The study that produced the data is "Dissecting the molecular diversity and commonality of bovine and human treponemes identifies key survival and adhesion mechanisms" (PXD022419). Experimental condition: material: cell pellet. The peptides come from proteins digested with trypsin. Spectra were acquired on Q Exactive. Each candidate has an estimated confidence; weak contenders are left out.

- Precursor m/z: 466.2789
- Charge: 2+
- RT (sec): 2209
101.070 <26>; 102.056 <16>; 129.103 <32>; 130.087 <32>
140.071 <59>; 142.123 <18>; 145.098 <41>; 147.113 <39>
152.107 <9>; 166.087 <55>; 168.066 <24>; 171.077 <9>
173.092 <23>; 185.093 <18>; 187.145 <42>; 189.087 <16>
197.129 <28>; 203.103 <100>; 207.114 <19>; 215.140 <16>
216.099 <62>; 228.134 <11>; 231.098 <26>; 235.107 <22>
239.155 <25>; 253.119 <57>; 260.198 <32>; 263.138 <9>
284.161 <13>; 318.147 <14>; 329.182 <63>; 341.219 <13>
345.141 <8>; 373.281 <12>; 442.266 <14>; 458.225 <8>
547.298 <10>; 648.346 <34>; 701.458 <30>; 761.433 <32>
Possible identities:
1. TETNLLLK: 95%
Modified residues: none
Calculated monoisotopic mass: 930.5386 Da
Error: +5.0 ppm
Matched intensity: 38%
Bonds covered: 4 of 7
Order taken from the database: T1-E2, T3-L5
Peak annotations: 147.113 is y1; 260.198 is y2; 373.281 is y3; 701.458 is y6; 231.098 is b2; 129.103 is y1-H2O; 130.087 is y1-NH3; 203.103 is a2; 329.182 is internal-TNL; 341.219 is internal-NLL; 345.141 is internal-ETN; 442.266 is internal-TNLL; 458.225 is internal-ETNL; 102.056 is immonium E